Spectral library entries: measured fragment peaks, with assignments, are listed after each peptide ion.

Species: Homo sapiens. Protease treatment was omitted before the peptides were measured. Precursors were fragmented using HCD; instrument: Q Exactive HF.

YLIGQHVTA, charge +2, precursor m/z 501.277
70.066 (62),
72.082 (239) imm V,
74.061 (35) imm T,
84.045 (29) imm Q-NH3,
84.082 (92),
86.097 (741) imm L/I,
90.056 (17) y1,
101.072 (31) imm Q,
102.056 (34),
110.072 (117) imm H,
112.088 (11),
115.087 (10),
118.087 (23),
119.050 (11),
120.081 (44),
129.103 (117),
132.102 (97),
133.044 (14),
136.076 (1000) imm Y,
141.066 (15),
143.119 (11) int. IG-CO,
154.051 (13),
155.093 (11),
159.077 (26),
169.098 (12),
171.077 (14),
171.113 (15) int. IG,
173.093 (25) y2-H2O,
173.129 (28) int. VT-CO,
185.166 (56),
187.072 (27),
187.109 (17),
189.088 (48),
191.103 (65) y2,
197.129 (10),
199.181 (60) int. LI-CO,
201.124 (38) int. VT,
209.140 (41) int. HV-CO,
213.160 (30),
215.104 (17),
215.140 (13),
217.083 (25),
219.135 (32),
227.176 (20) int. LI,
228.135 (19),
229.119 (24),
237.135 (93) int. HV,
249.099 (12),
249.161 (842) a2,
266.125 (16) int. QH,
277.156 (265) b2,
299.172 (13) int. IGQ,
302.104 (18),
305.137 (33),
323.147 (154) int. GQH,
338.183 (14) int. HVT,
363.201 (12) y7^2,
365.194 (12) int. QHV,
379.241 (10),
394.221 (32),
408.237 (73),
422.216 (134) int. GQHV,
427.232 (84) y4,
436.232 (112) int. IGQH,
483.266 (13),
490.279 (13),
507.305 (87),
523.264 (33),
535.301 (193),
537.279 (14) y5-H2O,
538.265 (10) y5-NH3,
549.318 (13),
555.293 (14) y5,
612.312 (85) y6,
618.338 (17),
636.350 (49),
648.383 (21),
677.348 (13),
703.413 (15),
707.388 (21) y7-H2O,
712.381 (14) b6,
725.396 (131) y7,
740.369 (11),
758.382 (15),
790.433 (18),
816.495 (12),
838.484 (20) y8,
871.468 (11)
Match confidence: high, 99%

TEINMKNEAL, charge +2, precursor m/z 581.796
84.045 (152) imm E-H2O,
84.082 (394) imm K-NH3,
86.097 (811) imm L/I,
87.056 (37) imm N,
88.040 (22),
101.072 (73),
101.108 (19) imm K,
102.056 (132) imm E,
104.054 (40) imm M,
110.072 (146),
112.088 (31),
115.087 (35),
120.081 (89),
129.066 (21),
129.103 (556),
130.087 (21),
132.102 (344) y1,
136.076 (107),
140.071 (88),
141.066 (24),
143.119 (25),
147.113 (22),
155.082 (18),
157.134 (30),
159.077 (35),
168.066 (107),
170.045 (31),
173.129 (21),
175.120 (23),
181.098 (22),
183.113 (23),
185.093 (99),
186.124 (21),
187.072 (39),
195.113 (18),
197.129 (33),
199.182 (23),
200.140 (25) int. IN-CO,
201.088 (28) int. EA,
201.124 (33),
203.103 (764) a2,
203.140 (100) y2,
212.964 (47),
213.087 (40) b2-H2O,
215.140 (69) int. EI-CO,
216.098 (23) int. NE-CO,
218.096 (23) int. NM-CO,
226.119 (22),
226.156 (20),
228.135 (124) int. IN,
229.119 (23),
231.098 (1000) b2,
231.125 (36),
240.135 (28),
243.135 (54) int. EI,
244.094 (79) int. NE,
246.091 (37) int. NM,
260.144 (66) int. MK,
286.152 (19),
288.204 (19),
315.131 (55) int. NEA,
326.172 (20) b3-H2O,
339.169 (24),
344.182 (57) b3,
357.157 (22),
359.177 (39) int. INM,
374.187 (48) int. NMK,
426.199 (21),
443.227 (46) int. KNEA,
458.228 (43) b4,
466.728 (23),
480.728 (27) b8^2,
487.271 (20) int. INMK,
488.229 (34) int. NMKN,
503.230 (25) int. MKNE,
513.271 (21),
516.255 (31),
516.789 (44),
524.764 (96),
572.795 (23) parent-H2O^2,
574.266 (34),
574.321 (104) y5,
589.269 (40) b5,
601.313 (45),
617.272 (47),
671.283 (22),
688.310 (67),
705.363 (78) y6,
713.330 (24),
730.357 (58),
784.365 (21),
801.396 (73) y7-H2O,
802.383 (33) y7-NH3,
819.404 (119) y7,
831.409 (26) b7,
874.406 (19),
915.465 (23) y8-NH3,
932.492 (83) y8,
960.447 (41) b8,
1031.489 (24) b9
Match confidence: high, 99%

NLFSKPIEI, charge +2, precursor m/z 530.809
74.061 (19),
81.034 (17),
84.045 (36) imm E-H2O,
84.082 (99) imm K-NH3,
86.097 (655) imm L/I,
87.045 (67),
87.056 (39) a1,
88.040 (127),
89.061 (189),
99.045 (15),
101.072 (18),
102.056 (66) imm E,
104.054 (18),
110.072 (43),
118.087 (22),
120.081 (222) imm F,
126.092 (19),
129.103 (285),
131.071 (14),
132.102 (223) y1,
133.087 (124),
136.076 (30),
141.103 (42),
143.119 (17),
155.118 (98),
157.134 (18),
173.093 (18),
173.129 (43),
175.097 (13),
177.113 (18),
182.130 (11),
183.114 (155),
183.150 (83) int. PI-CO,
187.098 (12),
187.108 (17),
187.145 (14),
195.114 (14),
197.129 (62),
198.125 (10) int. SK-H2O,
199.181 (25),
200.140 (1000) a2,
201.087 (20),
201.124 (31),
211.145 (83) int. PI,
213.960 (30),
213.972 (11),
215.140 (28),
216.135 (44) int. SK,
217.083 (11),
227.104 (16),
227.176 (12),
228.135 (201) b2,
229.119 (11),
229.156 (14),
233.166 (32) int. LF-CO,
235.108 (14) int. FS,
243.135 (171) y2-H2O,
261.145 (44) y2,
261.160 (13) int. LF,
314.172 (12),
316.167 (20),
339.240 (21) int. KPI,
340.188 (117) int. PIE,
345.193 (13) int. FSK-H2O,
357.193 (11) b3-H2O,
358.177 (12) b3-NH3,
363.203 (37) int. FSK,
367.237 (11),
369.713 (10),
374.229 (12) y3,
375.204 (61) b3,
423.263 (17),
426.272 (12) int. SKPI,
448.233 (10),
453.272 (22) y4-H2O,
462.235 (12) b4,
468.283 (21) int. KPIE,
471.283 (266) y4,
519.293 (12),
545.349 (15),
555.324 (24),
564.318 (14),
573.342 (25),
599.378 (50) y5,
684.375 (27),
686.410 (83) y6,
702.385 (48),
815.470 (17) y7-H2O,
833.479 (143) y7,
938.540 (11),
956.550 (22)
Match confidence: high, 99%

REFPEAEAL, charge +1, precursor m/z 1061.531
84.082 (80),
86.097 (78) imm L/I,
95.487 (14),
105.380 (29),
105.384 (14),
110.072 (26),
112.088 (63) imm R-NH3,
113.152 (12),
116.053 (35),
117.945 (385),
117.950 (111),
118.056 (26),
118.061 (12),
126.055 (46),
129.103 (93),
136.076 (21),
138.055 (87),
140.082 (19),
145.050 (15),
157.109 (71),
168.066 (61),
175.120 (17),
186.076 (29),
199.108 (16) int. PE-CO,
201.087 (16) int. EA,
204.087 (120),
213.662 (104),
226.119 (15),
227.104 (110) int. PE,
241.130 (153),
244.130 (13),
258.157 (20) a2,
265.373 (92),
265.391 (50),
269.125 (176),
272.125 (23) int. AEA,
274.093 (24),
286.152 (194) b2,
298.141 (62) int. PEA,
302.099 (18),
302.114 (14),
336.759 (12),
374.173 (34) int. EFP,
388.199 (40),
399.191 (17),
405.226 (90) a3,
407.161 (12),
409.174 (16),
416.194 (108),
427.184 (75) int. PEAE,
433.221 (208) b3,
445.209 (13) int. FPEA,
498.221 (61) int. PEAEA,
530.274 (17) b4,
574.251 (32),
614.296 (45),
629.316 (158) y6,
631.325 (81) a5,
642.291 (118) b5-NH3,
645.290 (14),
659.317 (429) b5,
685.333 (27),
691.380 (35),
702.359 (20) a6,
713.324 (60) b6-NH3,
730.355 (47) b6,
776.385 (63) y7,
800.347 (16),
814.374 (58),
831.400 (107) a7,
841.498 (13),
842.370 (132) b7-NH3,
859.397 (330) b7,
862.333 (15),
877.411 (27),
885.413 (32),
897.669 (14),
902.438 (28) a8,
913.408 (52) b8-NH3,
917.938 (14),
920.536 (16),
924.621 (15),
925.466 (13),
930.432 (82) b8,
931.415 (134),
938.372 (13),
944.559 (16),
948.445 (633),
956.733 (16),
969.874 (16),
974.815 (15),
988.753 (16),
1017.915 (19),
1019.505 (21),
1026.487 (21),
1043.520 (74) parent-H2O,
1044.503 (1000) parent-NH3,
1057.321 (17),
1059.641 (28),
1063.483 (28)
Match confidence: high, 99%

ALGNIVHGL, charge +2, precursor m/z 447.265
70.066 (46),
72.082 (71) imm V,
73.048 (44),
74.061 (93),
84.045 (10),
84.082 (37),
86.097 (866) imm L/I,
87.056 (12) imm N,
91.058 (53),
110.072 (146) imm H,
120.081 (23),
123.117 (10),
129.103 (27),
132.102 (98) y1,
136.076 (47),
138.067 (16),
143.118 (21),
149.024 (24),
149.046 (28),
157.134 (1000) a2,
166.062 (14),
167.056 (36),
169.053 (11),
169.134 (28),
171.113 (29) y2-H2O,
172.072 (42) int. GN,
185.129 (235) b2,
187.145 (15),
189.124 (18) y2,
192.103 (11),
195.088 (37) int. HG,
197.129 (26),
200.140 (12),
201.087 (14),
201.124 (14),
209.140 (12) int. VH-CO,
215.140 (21),
223.064 (20),
225.044 (12),
227.103 (11),
233.150 (71),
237.124 (17),
237.136 (59) int. VH,
240.135 (12),
242.151 (26) b3,
247.109 (12),
257.162 (23),
265.119 (16),
280.165 (12),
285.157 (114) int. LGN,
294.156 (12) int. VHG,
298.141 (15),
298.177 (15),
311.173 (19),
318.147 (20),
326.183 (416) y3,
339.204 (13),
341.018 (11),
343.016 (34),
350.219 (15) int. IVH,
356.194 (14) b4,
359.030 (62),
361.027 (176),
384.225 (30) int. GNIV,
390.216 (13),
411.262 (13),
416.738 (24),
425.252 (84) y4,
435.236 (14),
465.199 (11),
476.263 (15),
493.290 (53),
521.285 (95),
538.337 (22) y5,
578.307 (31),
652.380 (28) y6,
692.375 (15) y7-NH3,
709.401 (161) y7
Match confidence: high, 99%